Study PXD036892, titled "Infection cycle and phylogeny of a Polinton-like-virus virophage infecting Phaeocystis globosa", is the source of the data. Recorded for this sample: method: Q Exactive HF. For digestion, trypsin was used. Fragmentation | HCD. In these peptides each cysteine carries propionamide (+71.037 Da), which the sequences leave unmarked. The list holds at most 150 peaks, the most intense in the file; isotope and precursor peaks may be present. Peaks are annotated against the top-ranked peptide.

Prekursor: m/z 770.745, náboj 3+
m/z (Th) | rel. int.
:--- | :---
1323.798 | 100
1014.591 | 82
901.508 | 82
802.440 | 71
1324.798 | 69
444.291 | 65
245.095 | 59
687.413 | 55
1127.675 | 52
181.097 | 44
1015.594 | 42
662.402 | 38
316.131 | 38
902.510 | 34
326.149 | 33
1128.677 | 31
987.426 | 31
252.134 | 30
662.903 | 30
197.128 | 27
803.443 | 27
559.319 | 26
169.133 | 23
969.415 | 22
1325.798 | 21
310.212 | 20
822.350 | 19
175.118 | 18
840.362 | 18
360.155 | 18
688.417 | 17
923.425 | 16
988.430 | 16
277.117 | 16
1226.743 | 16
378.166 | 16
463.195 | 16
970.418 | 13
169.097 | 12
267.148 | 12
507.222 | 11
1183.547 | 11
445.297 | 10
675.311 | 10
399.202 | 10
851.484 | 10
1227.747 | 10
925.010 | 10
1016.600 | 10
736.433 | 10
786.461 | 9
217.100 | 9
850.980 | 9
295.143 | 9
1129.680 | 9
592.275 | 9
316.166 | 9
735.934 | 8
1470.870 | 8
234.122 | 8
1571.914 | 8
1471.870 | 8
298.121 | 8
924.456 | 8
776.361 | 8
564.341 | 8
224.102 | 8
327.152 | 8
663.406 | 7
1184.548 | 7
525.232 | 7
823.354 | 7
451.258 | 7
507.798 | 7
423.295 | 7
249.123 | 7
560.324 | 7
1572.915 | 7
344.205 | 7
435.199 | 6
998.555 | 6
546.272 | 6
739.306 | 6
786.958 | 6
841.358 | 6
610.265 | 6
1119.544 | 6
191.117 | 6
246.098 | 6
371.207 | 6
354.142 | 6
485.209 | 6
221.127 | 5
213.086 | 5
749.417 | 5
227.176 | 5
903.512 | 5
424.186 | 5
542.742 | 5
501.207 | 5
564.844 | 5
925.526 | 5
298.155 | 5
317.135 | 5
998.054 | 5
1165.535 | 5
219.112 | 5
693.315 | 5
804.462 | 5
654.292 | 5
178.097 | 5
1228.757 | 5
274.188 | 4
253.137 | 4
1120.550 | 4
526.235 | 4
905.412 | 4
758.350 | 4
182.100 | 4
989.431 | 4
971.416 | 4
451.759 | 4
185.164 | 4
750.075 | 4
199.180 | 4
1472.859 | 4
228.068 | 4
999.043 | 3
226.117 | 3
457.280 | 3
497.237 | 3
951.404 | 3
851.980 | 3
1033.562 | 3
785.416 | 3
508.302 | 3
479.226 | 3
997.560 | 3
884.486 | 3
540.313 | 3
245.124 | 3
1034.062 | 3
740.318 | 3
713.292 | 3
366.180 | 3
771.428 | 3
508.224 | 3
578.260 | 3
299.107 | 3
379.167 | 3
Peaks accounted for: y12 (1323.798) | y9 (1014.591) | y8 (901.508) | y7 (802.440) | y12 iso1 (1324.798) | y4 (444.291) | b2 (245.095) | y6 (687.413) | y10 (1127.675) | b2-CH4SO (181.097) | y9 iso1 (1015.594) | y12++ (662.402) | b3 (316.131) | y8 iso1 (902.510) | y10 iso1 (1128.677) | b8 (987.426) | b3-CH4SO (252.134) | y12++ iso1 (662.903) | PV internal (197.128) | y7 iso1 (803.443) | y5 (559.319) | PV-CO internal (169.133) | b8-H2O (969.415) | y12 iso2 (1325.798) | PVI internal (310.212) | b7-H2O (822.350) | y1 (175.118) | b7 (840.362) | FET-H2O internal (360.155) | y6 iso1 (688.417) | b8-CH4SO (923.425) | b8 iso1 (988.430) | FE internal (277.117) | y11 (1226.743) | FET internal (378.166) | b4 (463.195) | b8-H2O iso1 (970.418) | PA internal (169.097) | FF-CO internal (267.148) | b10 (1183.547) | y4 iso1 (445.297) | b6-CH4SO (675.311) | b4-CH4SO (399.202) | y15++ iso1 (851.484) | y11 iso1 (1227.747) | y9 iso2 (1016.600) | y13++ iso1 (736.433) | y14++ (786.461) | a2 (217.100) | y15++ (850.980) | FF internal (295.143) | y10 iso2 (1129.680) | PAFFE internal (592.275) | PAF internal (316.166) | y13++ (735.934) | y13 (1470.870) | y14 (1571.914) | y13 iso1 (1471.870) | b3-H2O (298.121) | b7-CH4SO (776.361) | y10++ (564.341) | y12++ iso2 (663.406) | b10 iso1 (1184.548) | FFET internal (525.232) | b7-H2O iso1 (823.354) | y8++ (451.258) | y9++ (507.798) | PVIL internal (423.295) | TF internal (249.123) | y5 iso1 (560.324) | y14 iso1 (1572.915) | y17++ iso1 (998.555) | b5-CH4SO (546.272) | b6 (739.306) | y14++ iso1 (786.958) | b7 iso1 (841.358) | b5 (610.265) | b10-CH4SO (1119.544) | AF-CO internal (191.117) | b2 iso1 (246.098) | TF-CO internal (221.127) | IL internal (227.176) | y8 iso2 (903.512) | FFE internal (424.186) | y10++ iso1 (564.844) | b3 iso1 (317.135) | y17++ (998.054) | b10-H2O (1165.535) | AF internal (219.112) | y11 iso2 (1228.757) | y2 (274.188) | b3-CH4SO iso1 (253.137) | b10-CH4SO iso1 (1120.550) | FFET internal iso1 (526.235) | b2-CH4SO iso1 (182.100) | b8 iso2 (989.431) | b8-H2O iso2 (971.416) | y8++ iso1 (451.759) | IL-CO internal (199.180) | FPVI internal (457.280) | y15++ iso2 (851.980) | y18++ (1033.562) | y7-NH3 (785.416) | y9++ iso1 (508.302) | y9-NH3 (997.560) | y8-NH3 (884.486) | y18++ iso1 (1034.062) | AFF internal (366.180) | FET internal iso1 (379.167)
Top candidate: M(ox)PAFFETFPVILVDKDGIVR
How sure: almost certain
Monoisotopic mass: 2309.2130 Da; Explained intensity: 89%; Bonds covered: 17 of 19; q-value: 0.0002; Observed mass: 2309.213 Da